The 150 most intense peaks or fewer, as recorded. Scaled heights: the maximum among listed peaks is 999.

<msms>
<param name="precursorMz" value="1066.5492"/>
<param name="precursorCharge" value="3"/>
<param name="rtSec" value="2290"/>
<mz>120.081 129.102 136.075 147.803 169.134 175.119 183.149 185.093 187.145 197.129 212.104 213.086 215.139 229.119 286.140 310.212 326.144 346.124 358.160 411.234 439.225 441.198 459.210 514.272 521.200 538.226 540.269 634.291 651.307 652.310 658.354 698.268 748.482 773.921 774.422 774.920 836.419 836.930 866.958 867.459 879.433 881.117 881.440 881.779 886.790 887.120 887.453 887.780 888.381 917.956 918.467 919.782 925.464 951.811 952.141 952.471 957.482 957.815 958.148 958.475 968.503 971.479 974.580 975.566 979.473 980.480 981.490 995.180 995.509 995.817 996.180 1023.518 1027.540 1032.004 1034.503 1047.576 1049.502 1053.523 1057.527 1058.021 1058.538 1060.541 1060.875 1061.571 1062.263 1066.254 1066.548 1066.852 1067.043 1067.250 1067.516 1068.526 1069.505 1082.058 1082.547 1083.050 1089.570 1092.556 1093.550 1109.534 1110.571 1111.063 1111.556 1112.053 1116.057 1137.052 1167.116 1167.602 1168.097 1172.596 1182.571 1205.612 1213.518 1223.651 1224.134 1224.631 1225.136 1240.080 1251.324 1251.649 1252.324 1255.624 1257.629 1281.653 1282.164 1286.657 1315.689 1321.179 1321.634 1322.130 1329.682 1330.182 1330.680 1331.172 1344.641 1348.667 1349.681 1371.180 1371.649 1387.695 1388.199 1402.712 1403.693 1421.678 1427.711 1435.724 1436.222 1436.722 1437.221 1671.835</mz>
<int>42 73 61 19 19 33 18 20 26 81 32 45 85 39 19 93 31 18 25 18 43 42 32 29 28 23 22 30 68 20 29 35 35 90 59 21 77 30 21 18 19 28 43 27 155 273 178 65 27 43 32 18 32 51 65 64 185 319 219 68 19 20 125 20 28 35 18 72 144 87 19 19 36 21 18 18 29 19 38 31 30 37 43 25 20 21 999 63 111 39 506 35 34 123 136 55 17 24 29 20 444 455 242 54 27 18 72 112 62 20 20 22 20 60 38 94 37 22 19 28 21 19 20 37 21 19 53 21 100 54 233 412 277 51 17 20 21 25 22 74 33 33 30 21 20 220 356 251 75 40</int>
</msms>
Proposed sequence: ITIPDPNNIGPMTTWPPRKPGAIYMGGFR
Confidence in the match: 90%
Other candidates: -
Modifications: none
Theoretical neutral mass: 3196.6314 Da
Error: -1.8 ppm
Explained intensity: 47%
Bond coverage: 11 of 28
Protein match: Glycosyl hydrolase family 109 protein 1 (Amuc_0017, B2UL75)
Organism: Akkermansia muciniphila
Neutral mass: 3196.626 Da
Ion assignments:
ion	m/z
F immonium	120.081
Y immonium	136.075
y1	175.119
a2	187.145
b2-18	197.129
b2	215.139
b3-18	310.212
internal PNN	326.144
internal PDPNN	538.226
y14^2	773.921
y14^2+i	774.422
y14^2+2i	774.920
y15^2	866.958
y15^2+i	867.459
y26^3	957.482
y26^3+i	957.815
y26^3+2i	958.148
y26^3+3i	958.475
y9	971.479
y27^3	995.180
y27^3+i	995.509
precursor-18^3	1060.541
precursor-18^3+i	1060.875
y19^2	1082.058
y20^2	1110.571
y20^2+i	1111.063
y20^2+2i	1111.556
y20^2+3i	1112.053
y21^2	1167.116
y22^2	1224.134
y22^2+i	1224.631
y22^2+2i	1225.136
y24-17^2	1321.179
y24^2	1329.682
y24^2+i	1330.182
y24^2+2i	1330.680
y24^2+3i	1331.172
y26^2	1435.724
y26^2+i	1436.222
y26^2+2i	1436.722
y26^2+3i	1437.221

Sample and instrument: Sample source (organism): Akkermansia muciniphila ATCC BAA-835. Conditions of this sample: strain: MucT (ATCC BAA-835); material: cells; medium: basal medium; treatment: vehicle control; time: 21 h. The digest was prepared with trypsin. Fragmentation by HCD; spectra measured on Orbitrap Exploris 480.